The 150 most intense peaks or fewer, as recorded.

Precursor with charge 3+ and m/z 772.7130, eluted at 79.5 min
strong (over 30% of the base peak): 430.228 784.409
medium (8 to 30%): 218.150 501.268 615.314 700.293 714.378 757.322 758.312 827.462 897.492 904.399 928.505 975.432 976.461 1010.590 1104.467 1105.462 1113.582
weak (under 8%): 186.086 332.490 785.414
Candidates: {"HAEQAYGFAEVGQTIVNAPDAK": 0.99}
Mods: none
Molecular formula: C102H154N28O34
Intensity explained: 57%
Cleavages seen: 13 of 21
Ions assigned: 186.086: int GQ; 218.150: y2; 430.228: y4; 501.268: y5; 615.314: y6; 700.293: b6; 714.378: y7; 757.322: b7; 827.462: y8; 904.399: b8; 928.505: y9; 975.432: b9; 1104.467: b10; 1105.462: b10 iso1; 1113.582: y11

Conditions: This one is from Microbacterium sp. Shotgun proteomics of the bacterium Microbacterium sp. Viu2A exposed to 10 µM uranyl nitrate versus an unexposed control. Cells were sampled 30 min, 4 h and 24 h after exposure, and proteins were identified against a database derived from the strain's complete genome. Proteins separated briefly by SDS-PAGE, excised as polyacrylamide bands, trypsin-digested; peptides analysed by nanoLC-MS/MS on a Q Exactive HF with a 180-min gradient. Digestion was done with trypsin. The instrument in this experiment was Q Exactive HF.